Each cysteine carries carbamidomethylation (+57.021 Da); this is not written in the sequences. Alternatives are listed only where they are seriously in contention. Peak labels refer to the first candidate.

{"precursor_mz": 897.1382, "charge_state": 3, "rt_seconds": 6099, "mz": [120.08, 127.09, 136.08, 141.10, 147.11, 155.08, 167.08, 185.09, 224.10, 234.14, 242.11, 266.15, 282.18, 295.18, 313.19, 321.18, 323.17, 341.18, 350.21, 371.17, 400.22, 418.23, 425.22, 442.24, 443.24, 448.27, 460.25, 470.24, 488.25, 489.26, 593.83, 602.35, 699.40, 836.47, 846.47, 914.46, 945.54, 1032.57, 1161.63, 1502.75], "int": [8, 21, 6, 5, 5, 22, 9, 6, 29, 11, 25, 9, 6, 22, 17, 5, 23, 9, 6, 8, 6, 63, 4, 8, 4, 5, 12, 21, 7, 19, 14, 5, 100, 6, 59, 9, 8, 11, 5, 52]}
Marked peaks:
* 147.11 = y1
* 234.14 = y2
* 321.18 = y3
* 418.23 = y4
* 489.26 = y5
* 602.35 = y6
* 699.40 = y7
* 350.21 = y7++
* 846.47 = y8
* 945.54 = y9
* 1032.57 = y10
* 593.83 = y12++
* 400.22 = y4-H2O
* 127.09 = int. GP-CO
* 155.08 = int. GP
* 167.08 = int. PS-H2O
* 185.09 = int. PS
* 224.10 = int. GPS-H2O
* 242.11 = int. GPS
* 282.18 = int. PLA
* 341.18 = int. GPSV
* 120.08 = F immonium
Match: WGQGTLVTVSSASTKGPSVFPLAPSSK (confidence 90%)
Mods: none
Formula: C121H193N31O38
Calculated monoisotopic mass: 2688.4123 Da
Explained intensity: 67%
Bond coverage: 11 of 26
Species: Homo sapiens
Observed mass: 2688.393 Da
Order not fixed by the main ion series: W1-K15, G16-P17

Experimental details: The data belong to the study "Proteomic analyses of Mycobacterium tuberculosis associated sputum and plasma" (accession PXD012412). The study covers Mycobacterium tuberculosis and Homo sapiens. Conditions of this sample: extract: FASP tryptic digest. The protein sample was treated with trypsin for digestion. Precursors were fragmented using HCD; instrument: Q Exactive.